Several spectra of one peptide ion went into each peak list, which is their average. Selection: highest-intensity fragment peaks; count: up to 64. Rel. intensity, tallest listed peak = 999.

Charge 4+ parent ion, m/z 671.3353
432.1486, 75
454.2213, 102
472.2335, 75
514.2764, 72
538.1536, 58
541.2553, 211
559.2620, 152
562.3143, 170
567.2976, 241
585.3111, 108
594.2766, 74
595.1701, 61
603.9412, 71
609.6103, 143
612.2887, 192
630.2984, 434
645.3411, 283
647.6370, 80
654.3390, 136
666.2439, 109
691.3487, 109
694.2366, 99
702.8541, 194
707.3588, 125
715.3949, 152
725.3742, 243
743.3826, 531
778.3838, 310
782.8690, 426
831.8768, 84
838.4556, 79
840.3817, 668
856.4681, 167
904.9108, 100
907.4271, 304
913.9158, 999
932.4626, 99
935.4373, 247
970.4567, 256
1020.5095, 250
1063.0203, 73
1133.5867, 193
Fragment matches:
432.1486 internal C(cam)DGV
454.2213 y7++
538.1536 internal FDC(cam)D
541.2553 b6-H2O
559.2620 b6
562.3143 y4
567.2976 y9++
609.6103 y15+++
612.2887 b7-H2O
630.2984 b7
645.3411 y11++
691.3487 y5
702.8541 y12++
715.3949 a8
725.3742 b8-H2O
743.3826 b8
778.3838 y6
782.8690 y13++
831.8768 y14-NH3++
838.4556 b9-H2O
840.3817 y14++
856.4681 b9
904.9108 y15-H2O++
907.4271 y7
913.9158 y15++
970.4567 y16++
1020.5095 y8
1133.5867 y9
Candidate sequences: {"ASASLEALIFDC(cam)DGVILESEHLHR": "confident"}
Chemical formula: C116H184N32O39S | Backbone bonds with an ion: 14 of 23 | Order not fixed by the main ion series: A1-E6, G14-V15, H21-R24

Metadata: Taxon: Zea mays. MS/MS fragmentation: CID.